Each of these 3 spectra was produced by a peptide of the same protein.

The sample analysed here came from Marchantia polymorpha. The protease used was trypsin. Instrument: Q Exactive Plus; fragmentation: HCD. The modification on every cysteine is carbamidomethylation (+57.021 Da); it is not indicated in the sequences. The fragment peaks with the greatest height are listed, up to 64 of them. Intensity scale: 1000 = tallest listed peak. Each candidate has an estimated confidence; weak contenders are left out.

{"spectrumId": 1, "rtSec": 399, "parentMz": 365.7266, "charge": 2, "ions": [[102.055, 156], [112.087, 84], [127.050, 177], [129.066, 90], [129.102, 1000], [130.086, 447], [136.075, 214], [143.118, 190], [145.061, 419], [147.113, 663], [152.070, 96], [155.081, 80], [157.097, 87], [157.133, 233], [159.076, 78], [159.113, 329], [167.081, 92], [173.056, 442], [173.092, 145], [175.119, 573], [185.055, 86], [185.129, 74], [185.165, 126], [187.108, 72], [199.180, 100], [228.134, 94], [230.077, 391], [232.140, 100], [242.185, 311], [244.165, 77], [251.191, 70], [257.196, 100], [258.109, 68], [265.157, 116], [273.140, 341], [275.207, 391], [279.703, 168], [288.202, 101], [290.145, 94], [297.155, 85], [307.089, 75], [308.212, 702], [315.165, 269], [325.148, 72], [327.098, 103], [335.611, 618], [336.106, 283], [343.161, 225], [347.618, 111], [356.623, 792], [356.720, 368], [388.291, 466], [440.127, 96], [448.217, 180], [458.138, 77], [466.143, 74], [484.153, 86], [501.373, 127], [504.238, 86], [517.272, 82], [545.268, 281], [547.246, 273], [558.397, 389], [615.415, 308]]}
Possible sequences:
1) DGGIIKK (very strong)
Peak labels:
| m/z | ion |
|---|---|
| 129.102 | y1-H2O |
| 130.086 | y1-NH3 |
| 145.061 | a2 |
| 147.113 | y1 |
| 173.056 | b2 |
| 228.134 | int GGI |
| 230.077 | b3 |
| 251.191 | y4 2+ |
| 257.196 | y2-H2O |
| 275.207 | y2 |
| 279.703 | y5 2+ |
| 308.212 | y6 2+ |
| 315.165 | a4 |
| 325.148 | b4-H2O |
| 343.161 | b4 |
| 356.720 | prec-H2O 2+ |
| 388.291 | y3 |
| 501.373 | y4 |
| 558.397 | y5 |
| 615.415 | y6 |

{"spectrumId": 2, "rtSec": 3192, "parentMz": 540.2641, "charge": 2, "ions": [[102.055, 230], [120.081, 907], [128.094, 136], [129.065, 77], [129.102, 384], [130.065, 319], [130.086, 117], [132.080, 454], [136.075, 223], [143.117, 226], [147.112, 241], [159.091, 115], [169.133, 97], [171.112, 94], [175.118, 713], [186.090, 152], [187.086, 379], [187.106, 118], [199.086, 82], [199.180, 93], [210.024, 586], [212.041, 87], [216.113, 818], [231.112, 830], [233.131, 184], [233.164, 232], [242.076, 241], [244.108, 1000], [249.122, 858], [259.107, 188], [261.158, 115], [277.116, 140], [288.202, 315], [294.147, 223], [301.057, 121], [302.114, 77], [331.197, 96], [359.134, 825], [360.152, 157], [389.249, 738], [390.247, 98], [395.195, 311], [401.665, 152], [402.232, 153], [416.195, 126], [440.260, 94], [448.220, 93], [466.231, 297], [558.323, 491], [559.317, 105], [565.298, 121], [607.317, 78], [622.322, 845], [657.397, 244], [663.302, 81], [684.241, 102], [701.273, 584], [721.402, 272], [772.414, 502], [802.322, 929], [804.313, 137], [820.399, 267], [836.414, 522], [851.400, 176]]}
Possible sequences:
1) GWDVGVATM[+15.9949]K (very strong)
Peak labels:
| m/z | ion |
|---|---|
| 129.102 | y1-H2O |
| 130.086 | y1-NH3 |
| 147.112 | y1 |
| 159.091 | imm(W) |
| 216.113 | a2 |
| 244.108 | b2 |
| 294.147 | y2 |
| 331.197 | y3-CH4SO |
| 359.134 | b3 |
| 395.195 | y3 |
| 402.232 | y4-CH4SO |
| 448.220 | y4-H2O |
| 466.231 | y4 |
| 558.323 | y6-CH4SO |
| 565.298 | y5 |
| 622.322 | y6 |
| 772.414 | y8-CH4SO |
| 836.414 | y8 |

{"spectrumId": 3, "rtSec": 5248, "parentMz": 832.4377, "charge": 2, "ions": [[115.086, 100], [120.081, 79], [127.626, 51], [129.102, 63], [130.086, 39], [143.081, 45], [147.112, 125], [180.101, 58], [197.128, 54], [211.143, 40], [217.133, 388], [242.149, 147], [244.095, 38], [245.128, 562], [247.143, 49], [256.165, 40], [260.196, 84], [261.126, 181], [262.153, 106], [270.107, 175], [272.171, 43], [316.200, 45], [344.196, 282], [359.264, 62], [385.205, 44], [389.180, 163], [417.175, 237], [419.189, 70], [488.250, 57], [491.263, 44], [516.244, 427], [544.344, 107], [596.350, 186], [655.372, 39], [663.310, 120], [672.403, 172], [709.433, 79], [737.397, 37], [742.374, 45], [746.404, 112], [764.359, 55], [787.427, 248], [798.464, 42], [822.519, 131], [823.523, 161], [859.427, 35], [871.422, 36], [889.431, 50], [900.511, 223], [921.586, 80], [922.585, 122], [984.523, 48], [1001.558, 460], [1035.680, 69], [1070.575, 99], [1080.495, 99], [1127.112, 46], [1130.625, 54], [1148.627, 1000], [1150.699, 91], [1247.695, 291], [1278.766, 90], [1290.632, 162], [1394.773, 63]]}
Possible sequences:
1) GDPFVFTLDQGQVIK (very strong)
Peak labels:
| m/z | ion |
|---|---|
| 120.081 | imm(F) |
| 129.102 | y1-H2O |
| 130.086 | y1-NH3 |
| 147.112 | y1 |
| 217.133 | int PF-CO |
| 245.128 | int PF |
| 247.143 | int FV |
| 260.196 | y2 |
| 270.107 | b3 |
| 344.196 | int PFV |
| 359.264 | y3 |
| 389.180 | a4 |
| 417.175 | b4 |
| 488.250 | a5 |
| 491.263 | int PFVF |
| 516.244 | b5 |
| 544.344 | y5 |
| 655.372 | y6-NH3 |
| 663.310 | b6 |
| 672.403 | y6 |
| 746.404 | y13 2+ |
| 764.359 | b7 |
| 787.427 | y7 |
| 859.427 | b8-H2O |
| 900.511 | y8 |
| 984.523 | y9-NH3 |
| 1001.558 | y9 |
| 1130.625 | y10-H2O |
| 1148.627 | y10 |
| 1247.695 | y11 |
| 1394.773 | y12 |

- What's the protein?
  peptidylprolyl isomerase (AXG93_2490s1560, A0A176W7I9).

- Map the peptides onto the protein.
  GDPFVFTLDQGQVIK (86-100), GWDVGVATMK (101-110), DGGIIKK (158-164).

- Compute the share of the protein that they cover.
  32 of the 579 residues, or 6%.